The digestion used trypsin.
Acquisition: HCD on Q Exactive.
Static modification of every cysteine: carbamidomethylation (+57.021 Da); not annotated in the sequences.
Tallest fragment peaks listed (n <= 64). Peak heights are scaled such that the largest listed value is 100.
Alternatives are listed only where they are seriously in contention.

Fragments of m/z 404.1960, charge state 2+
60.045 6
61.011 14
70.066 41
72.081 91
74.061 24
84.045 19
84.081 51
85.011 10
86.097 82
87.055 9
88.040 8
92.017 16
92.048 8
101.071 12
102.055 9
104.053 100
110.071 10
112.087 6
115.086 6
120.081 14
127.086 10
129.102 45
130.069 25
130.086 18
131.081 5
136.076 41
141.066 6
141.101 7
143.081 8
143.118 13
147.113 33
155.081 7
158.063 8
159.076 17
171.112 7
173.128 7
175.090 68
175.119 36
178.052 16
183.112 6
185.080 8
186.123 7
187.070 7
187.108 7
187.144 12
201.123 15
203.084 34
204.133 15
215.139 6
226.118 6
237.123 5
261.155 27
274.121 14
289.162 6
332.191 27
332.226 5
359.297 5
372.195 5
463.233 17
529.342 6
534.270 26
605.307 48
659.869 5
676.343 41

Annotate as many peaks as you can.
* 147.113 = y1 +K
* 204.133 = y2 +G
* 261.155 = y3 +G
* 332.191 = y4 +A
* 463.233 = y5 +M
* 534.270 = y6 +A
* 605.307 = y7 +A
* 676.343 = y8 +A
* 203.084 = b2 +MA
* 274.121 = b3 +A
* 129.102 = y1-H2O
* 130.086 = y1-NH3
* 186.123 = y2-H2O
* 187.108 = y2-NH3
* 175.090 = a2
* 84.081 = immonium K-NH3
* 104.053 = immonium M

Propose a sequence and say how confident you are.
#1 MAAAMAGGK [99%]

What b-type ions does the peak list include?
b2 and b3.

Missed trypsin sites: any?
Zero missed sites.

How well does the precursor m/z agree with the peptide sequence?
Theory gives m/z 404.1962; the error is then -0.5 ppm.